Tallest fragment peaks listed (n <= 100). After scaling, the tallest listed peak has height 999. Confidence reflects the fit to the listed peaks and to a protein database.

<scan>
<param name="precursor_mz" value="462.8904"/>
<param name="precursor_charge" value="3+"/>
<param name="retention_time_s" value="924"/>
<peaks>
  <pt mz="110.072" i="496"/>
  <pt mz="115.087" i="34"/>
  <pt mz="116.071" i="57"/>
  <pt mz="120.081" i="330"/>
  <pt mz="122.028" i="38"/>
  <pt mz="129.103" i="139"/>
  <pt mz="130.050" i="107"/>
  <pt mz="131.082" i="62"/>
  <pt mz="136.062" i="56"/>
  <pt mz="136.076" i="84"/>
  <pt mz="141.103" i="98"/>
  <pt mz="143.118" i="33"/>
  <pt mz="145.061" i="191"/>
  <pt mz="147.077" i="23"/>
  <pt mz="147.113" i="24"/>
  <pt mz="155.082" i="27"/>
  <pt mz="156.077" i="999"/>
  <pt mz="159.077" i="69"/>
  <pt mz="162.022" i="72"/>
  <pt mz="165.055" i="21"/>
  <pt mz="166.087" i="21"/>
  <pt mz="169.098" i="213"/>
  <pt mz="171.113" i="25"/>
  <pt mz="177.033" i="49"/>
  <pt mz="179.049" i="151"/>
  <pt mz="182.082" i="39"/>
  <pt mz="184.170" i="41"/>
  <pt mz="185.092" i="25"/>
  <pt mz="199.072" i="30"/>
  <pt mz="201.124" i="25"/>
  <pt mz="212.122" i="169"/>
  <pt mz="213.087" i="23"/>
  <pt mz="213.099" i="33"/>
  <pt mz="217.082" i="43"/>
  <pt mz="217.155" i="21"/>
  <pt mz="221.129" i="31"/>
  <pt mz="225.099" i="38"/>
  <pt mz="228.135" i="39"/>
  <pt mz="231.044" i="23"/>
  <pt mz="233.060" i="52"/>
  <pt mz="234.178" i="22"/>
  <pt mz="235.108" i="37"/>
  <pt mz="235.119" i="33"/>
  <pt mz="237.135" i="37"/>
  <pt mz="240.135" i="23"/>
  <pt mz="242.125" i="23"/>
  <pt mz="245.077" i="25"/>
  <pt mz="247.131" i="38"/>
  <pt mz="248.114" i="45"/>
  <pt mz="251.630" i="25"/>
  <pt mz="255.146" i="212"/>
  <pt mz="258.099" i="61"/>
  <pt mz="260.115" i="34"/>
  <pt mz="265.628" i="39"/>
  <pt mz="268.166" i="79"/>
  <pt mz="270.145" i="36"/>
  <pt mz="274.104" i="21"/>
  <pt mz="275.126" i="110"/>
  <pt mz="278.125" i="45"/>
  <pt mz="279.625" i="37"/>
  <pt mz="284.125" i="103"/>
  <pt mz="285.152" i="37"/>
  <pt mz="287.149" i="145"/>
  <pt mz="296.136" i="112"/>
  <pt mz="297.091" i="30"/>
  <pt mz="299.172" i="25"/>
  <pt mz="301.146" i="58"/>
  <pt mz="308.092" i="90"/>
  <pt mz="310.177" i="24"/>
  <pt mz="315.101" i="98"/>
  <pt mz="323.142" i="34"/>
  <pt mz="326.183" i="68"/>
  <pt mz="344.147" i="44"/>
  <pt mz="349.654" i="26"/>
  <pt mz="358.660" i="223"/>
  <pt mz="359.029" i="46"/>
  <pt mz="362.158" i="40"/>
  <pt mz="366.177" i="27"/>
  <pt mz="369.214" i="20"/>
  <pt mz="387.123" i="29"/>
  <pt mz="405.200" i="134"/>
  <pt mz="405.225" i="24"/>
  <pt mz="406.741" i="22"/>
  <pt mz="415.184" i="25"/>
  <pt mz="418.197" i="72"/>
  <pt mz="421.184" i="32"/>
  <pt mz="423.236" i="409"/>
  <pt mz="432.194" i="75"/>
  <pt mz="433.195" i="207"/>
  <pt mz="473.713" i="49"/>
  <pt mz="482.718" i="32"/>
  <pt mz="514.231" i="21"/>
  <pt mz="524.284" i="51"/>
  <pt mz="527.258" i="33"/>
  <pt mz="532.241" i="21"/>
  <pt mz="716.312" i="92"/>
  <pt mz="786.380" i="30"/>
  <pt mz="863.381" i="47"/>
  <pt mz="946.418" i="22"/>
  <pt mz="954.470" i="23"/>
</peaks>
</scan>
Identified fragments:
156.077  y1 +H
255.146  y2 +V
326.183  y3 +A
423.236  y4 +P
212.122  y4 2+
524.284  y5 +T
786.380  y7 +DF
954.470  y9 +PA
159.077  b2 +AS
296.136  b3 +H
433.195  b4 +H
265.628  b5 2+ +P
301.146  b6 2+ +A
716.312  b7 +D
358.660  b7 2+
863.381  b8 +F
432.194  b8 2+
482.718  b9 2+ +T
237.135  y2-H2O
405.225  y4-H2O
278.125  b3-H2O
415.184  b4-H2O
349.654  b7-H2O 2+
946.418  b9-H2O
473.713  b9-H2O 2+
131.082  a2
405.200  a4
141.103  internal PA-CO
143.118  internal AV-CO
169.098  internal PA
171.113  internal AV
225.099  internal SH
235.119  internal HP
247.131  internal HH-CO
268.166  internal PAV
270.145  internal TPA
275.126  internal HH
284.125  internal PAD
344.147  internal SHH-H2O
362.158  internal SHH
369.214  internal TPAV
421.184  internal HPAD
532.241  internal PADFT
110.072  H immonium
120.081  F immonium
Candidates, best first:
  ASHHPADFTPAVH (very strong, 99%)
Chemical formula: C62H87N19O18
Monoisotopic mass: 1385.6476 Da
Precursor error: +1.2 ppm
Intensity explained: 66%
Cleavages seen: 11 of 12
Observed mass: 1385.649 Da

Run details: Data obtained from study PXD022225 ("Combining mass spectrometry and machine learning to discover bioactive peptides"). Origin (species): Mus musculus. Conditions of this sample: material: liver; strain: C57BL/KS; genotype: Lepr db/+; health: lean control; time: age 15 weeks. Data were acquired on peptides that had not been treated with a protease. Fragmentation method: HCD.